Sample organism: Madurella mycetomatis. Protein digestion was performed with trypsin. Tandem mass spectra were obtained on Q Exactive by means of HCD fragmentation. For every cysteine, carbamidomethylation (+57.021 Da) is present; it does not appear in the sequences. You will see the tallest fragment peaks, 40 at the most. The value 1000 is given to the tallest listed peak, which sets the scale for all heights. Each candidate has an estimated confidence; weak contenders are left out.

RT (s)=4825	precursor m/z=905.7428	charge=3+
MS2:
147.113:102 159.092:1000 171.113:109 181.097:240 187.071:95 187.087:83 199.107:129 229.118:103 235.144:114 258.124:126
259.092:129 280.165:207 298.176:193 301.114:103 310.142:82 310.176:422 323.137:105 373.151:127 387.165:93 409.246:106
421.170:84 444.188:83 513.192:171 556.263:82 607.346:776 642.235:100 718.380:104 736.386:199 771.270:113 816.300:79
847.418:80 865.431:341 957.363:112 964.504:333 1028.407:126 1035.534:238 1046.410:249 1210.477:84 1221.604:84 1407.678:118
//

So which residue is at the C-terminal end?
K (lysine).

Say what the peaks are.
147.11 y1
159.09 imm W
171.11 int. AV
181.10 int. PT-H2O
187.07 int. GE
199.11 int. PT
229.12 int. VE
258.12 int. WA
259.09 int. EE
280.17 int. PTV-H2O
298.18 int. PTV
301.11 int. QGD
310.18 y2
373.15 int. GEW
387.17 int. EWA
409.25 y3
444.19 int. GEWA
513.19 b5-H2O
607.35 y5
642.24 b6-H2O
718.38 y6-H2O
736.39 y6
771.27 b7-H2O
847.42 y7-H2O
865.43 y7
957.36 b8-H2O
964.50 y8
1028.41 b9-H2O
1035.53 y9
1046.41 b9
1221.60 y10
1407.68 y12

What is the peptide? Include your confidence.
ETQGDEEWAYVGEWAVEEPTVYK
How sure: 99%
Also possible: none close

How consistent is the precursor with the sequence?
Error in ppm: +1.5 (calculated m/z 905.7414).

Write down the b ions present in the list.
b9.

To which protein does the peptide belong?
Calnexin (MMYC01_207645, A0A175VV02), residues 76 to 98.